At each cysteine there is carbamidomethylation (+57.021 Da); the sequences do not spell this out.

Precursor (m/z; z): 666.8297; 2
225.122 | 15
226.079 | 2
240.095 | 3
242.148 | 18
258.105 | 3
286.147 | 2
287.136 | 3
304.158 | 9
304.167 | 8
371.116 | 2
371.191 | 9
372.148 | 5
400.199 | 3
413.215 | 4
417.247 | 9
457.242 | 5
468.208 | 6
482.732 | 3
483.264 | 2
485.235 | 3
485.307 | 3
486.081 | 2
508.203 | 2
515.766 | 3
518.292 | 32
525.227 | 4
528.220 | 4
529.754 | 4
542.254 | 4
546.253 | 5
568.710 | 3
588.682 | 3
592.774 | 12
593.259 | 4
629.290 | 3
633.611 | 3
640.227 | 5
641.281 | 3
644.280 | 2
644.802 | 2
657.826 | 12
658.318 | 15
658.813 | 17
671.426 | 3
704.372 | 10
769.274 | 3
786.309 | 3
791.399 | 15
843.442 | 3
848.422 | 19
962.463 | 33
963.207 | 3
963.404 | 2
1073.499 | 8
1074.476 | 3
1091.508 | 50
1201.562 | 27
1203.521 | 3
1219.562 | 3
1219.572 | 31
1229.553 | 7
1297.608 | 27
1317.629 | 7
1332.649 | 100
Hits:
1. LQENGSWTIER - 99%
Mods: none; Precursor error: -1.6 ppm; Bonds covered: 9 of 10; Protein: Pyridoxamine 5'-phosphate oxidase (Amuc_1262, B2URK2); Precursor neutral mass: 1331.645 Da
Assigned peaks:
225.122 | 15 b2-NH3
226.079 | 2 n/a
240.095 | 3 n/a
242.148 | 18 b2
258.105 | 3 n/a
286.147 | 2 y2-H2O
287.136 | 3 y2-NH3
304.158 | 9 y2
304.167 | 8 n/a
371.116 | 2 n/a
371.191 | 9 b3
372.148 | 5 internal QEN
400.199 | 3 n/a
413.215 | 4 n/a
417.247 | 9 y3
457.242 | 5 a4
468.208 | 6 b4-NH3
482.732 | 3 n/a
483.264 | 2 n/a
485.235 | 3 b4
485.307 | 3 n/a
486.081 | 2 n/a
508.203 | 2 n/a
515.766 | 3 n/a
518.292 | 32 y4
525.227 | 4 b5-NH3
528.220 | 4 n/a
529.754 | 4 n/a
542.254 | 4 b5
546.253 | 5 y9++
568.710 | 3 n/a
588.682 | 3 n/a
592.774 | 12 n/a
593.259 | 4 n/a
629.290 | 3 b6
633.611 | 3 n/a
640.227 | 5 n/a
641.281 | 3 n/a
644.280 | 2 n/a
644.802 | 2 n/a
657.826 | 12 parent-H2O++
658.318 | 15 parent-NH3++
658.813 | 17 n/a
671.426 | 3 n/a
704.372 | 10 y5
769.274 | 3 n/a
786.309 | 3 n/a
791.399 | 15 y6
843.442 | 3 n/a
848.422 | 19 y7
962.463 | 33 y8
963.207 | 3 n/a
963.404 | 2 n/a
1073.499 | 8 y9-H2O
1074.476 | 3 y9-NH3
1091.508 | 50 y9
1201.562 | 27 y10-H2O
1203.521 | 3 n/a
1219.562 | 3 n/a
1219.572 | 31 y10
1229.553 | 7 n/a
1297.608 | 27 n/a
1317.629 | 7 n/a
1332.649 | 100 parent

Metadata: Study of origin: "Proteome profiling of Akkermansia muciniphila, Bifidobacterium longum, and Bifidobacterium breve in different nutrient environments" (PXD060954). The sample material stems from Akkermansia muciniphila ATCC BAA-835. Enzyme used for proteolysis: trypsin. The mass spectrometer used for acquisition was timsTOF Pro.